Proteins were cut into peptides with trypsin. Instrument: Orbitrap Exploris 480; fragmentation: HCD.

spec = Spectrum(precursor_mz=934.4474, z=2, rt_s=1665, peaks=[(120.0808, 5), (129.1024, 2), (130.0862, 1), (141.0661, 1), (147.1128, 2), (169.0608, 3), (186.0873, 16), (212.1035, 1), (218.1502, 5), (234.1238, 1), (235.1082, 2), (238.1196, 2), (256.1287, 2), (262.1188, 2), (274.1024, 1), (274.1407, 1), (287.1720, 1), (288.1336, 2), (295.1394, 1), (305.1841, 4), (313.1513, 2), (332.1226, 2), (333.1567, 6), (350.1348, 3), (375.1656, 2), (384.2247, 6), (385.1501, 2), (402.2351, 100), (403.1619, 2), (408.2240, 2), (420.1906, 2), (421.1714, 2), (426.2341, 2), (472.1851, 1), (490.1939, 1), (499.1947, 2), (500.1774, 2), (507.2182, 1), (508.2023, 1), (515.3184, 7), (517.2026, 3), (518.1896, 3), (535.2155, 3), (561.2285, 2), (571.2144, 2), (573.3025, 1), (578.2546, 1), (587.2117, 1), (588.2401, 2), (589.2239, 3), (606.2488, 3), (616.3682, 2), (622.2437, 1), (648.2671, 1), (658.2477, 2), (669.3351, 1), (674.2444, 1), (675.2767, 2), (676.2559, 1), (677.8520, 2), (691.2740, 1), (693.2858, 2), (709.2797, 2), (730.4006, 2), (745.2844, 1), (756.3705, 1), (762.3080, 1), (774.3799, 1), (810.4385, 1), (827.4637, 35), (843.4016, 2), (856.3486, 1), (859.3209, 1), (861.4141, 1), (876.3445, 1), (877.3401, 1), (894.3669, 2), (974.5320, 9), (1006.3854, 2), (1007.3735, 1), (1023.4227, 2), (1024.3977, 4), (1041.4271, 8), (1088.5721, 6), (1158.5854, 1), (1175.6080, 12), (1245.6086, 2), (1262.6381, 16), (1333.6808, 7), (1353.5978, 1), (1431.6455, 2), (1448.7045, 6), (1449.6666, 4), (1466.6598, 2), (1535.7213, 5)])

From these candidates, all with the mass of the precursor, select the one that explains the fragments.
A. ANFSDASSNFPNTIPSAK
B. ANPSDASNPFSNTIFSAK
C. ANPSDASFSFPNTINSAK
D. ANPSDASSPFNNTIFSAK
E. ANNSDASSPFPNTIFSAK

Best fit: A
The number of matched b and y ions is 23 for A, 4 for B, 5 for C, 4 for D and 4 for E.

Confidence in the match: confident, 99%
Annotation: 120.0808 = F immonium | 129.1024 = y1-H2O | 130.0862 = y1-NH3 | 147.1128 = y1 | 169.0608 = b2-NH3 | 186.0873 = b2 | 212.1035 = int(PN) | 218.1502 = y2 | 234.1238 = int(NF-CO) | 235.1082 = int(FS) | 238.1196 = int(PSA-H2O) | 256.1287 = int(PSA) | 262.1188 = int(NF) | 274.1024 = int(SDA) | 287.1720 = y3-H2O | 295.1394 = int(PNT-H2O) | 305.1841 = y3 | 313.1513 = int(PNT) | 332.1226 = int(FSD-H2O) | 333.1567 = b3 | 350.1348 = int(FSD) | 384.2247 = y4-H2O | 402.2351 = y4 | 403.1619 = b4-NH3 | 420.1906 = b4 | 421.1714 = int(FSDA) | 426.2341 = int(PNTI) | 507.2182 = a5 | 515.3184 = y5 | 517.2026 = b5-H2O | 518.1896 = b5-NH3 | 535.2155 = b5 | 578.2546 = a6 | 588.2401 = b6-H2O | 589.2239 = b6-NH3 | 606.2488 = b6 | 616.3682 = y6 | 675.2767 = b7-H2O | 676.2559 = b7-NH3 | 693.2858 = b7 | 762.3080 = b8-H2O | 810.4385 = y8-NH3 | 827.4637 = y8 | 876.3445 = b9-H2O | 877.3401 = b9-NH3 | 894.3669 = b9 | 974.5320 = y9 | 1023.4227 = b10-H2O | 1024.3977 = b10-NH3 | 1041.4271 = b10 | 1088.5721 = y10 | 1158.5854 = y11-NH3 | 1175.6080 = y11 | 1245.6086 = y12-NH3 | 1262.6381 = y12 | 1333.6808 = y13 | 1448.7045 = y14 | 1466.6598 = b14 | 1535.7213 = y15